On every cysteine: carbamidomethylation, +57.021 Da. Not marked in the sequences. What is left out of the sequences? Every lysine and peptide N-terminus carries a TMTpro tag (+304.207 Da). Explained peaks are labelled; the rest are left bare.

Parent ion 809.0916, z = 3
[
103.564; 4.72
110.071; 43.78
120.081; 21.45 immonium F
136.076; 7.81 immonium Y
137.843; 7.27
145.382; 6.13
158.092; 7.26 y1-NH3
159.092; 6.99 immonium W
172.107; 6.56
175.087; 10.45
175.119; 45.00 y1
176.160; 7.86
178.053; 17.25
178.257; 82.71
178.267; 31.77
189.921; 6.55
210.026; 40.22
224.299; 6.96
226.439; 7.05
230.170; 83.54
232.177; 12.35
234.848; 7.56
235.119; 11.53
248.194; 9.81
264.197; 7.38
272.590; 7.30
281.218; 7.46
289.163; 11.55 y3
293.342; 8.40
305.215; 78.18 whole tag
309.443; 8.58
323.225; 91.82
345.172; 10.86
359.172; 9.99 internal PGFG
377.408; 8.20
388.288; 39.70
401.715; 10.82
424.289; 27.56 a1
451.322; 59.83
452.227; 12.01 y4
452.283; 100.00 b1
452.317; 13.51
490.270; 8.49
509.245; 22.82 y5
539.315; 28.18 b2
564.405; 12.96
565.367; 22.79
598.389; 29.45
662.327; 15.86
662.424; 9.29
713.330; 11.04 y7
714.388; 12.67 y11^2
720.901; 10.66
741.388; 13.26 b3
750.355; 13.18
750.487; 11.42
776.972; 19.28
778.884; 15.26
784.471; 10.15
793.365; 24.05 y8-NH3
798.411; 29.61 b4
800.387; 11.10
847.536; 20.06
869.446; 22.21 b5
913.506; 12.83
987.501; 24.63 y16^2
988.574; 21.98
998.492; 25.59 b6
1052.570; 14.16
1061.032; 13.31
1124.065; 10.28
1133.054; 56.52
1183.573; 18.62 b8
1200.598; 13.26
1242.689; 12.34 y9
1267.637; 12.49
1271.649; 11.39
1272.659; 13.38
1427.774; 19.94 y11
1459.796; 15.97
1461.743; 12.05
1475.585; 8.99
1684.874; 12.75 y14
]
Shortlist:
1. FSW(ox)GAEGQKPGFGYGGR (90%)
Mods: oxidation on W3 | Formula: C99[13C]14H163N25[15N]4O30 | Theoretical neutral mass: 2424.2472 Da | Share of listed intensity explained: 35% | Backbone bonds with an ion: 12 of 16 | Neutral mass: 2424.253 Da

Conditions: Sample from Mus musculus. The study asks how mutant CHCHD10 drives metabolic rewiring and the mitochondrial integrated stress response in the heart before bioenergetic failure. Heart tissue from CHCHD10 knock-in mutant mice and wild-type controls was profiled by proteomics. Cleavage enzyme: trypsin. How were the spectra acquired? On Orbitrap Fusion Lumos, using HCD.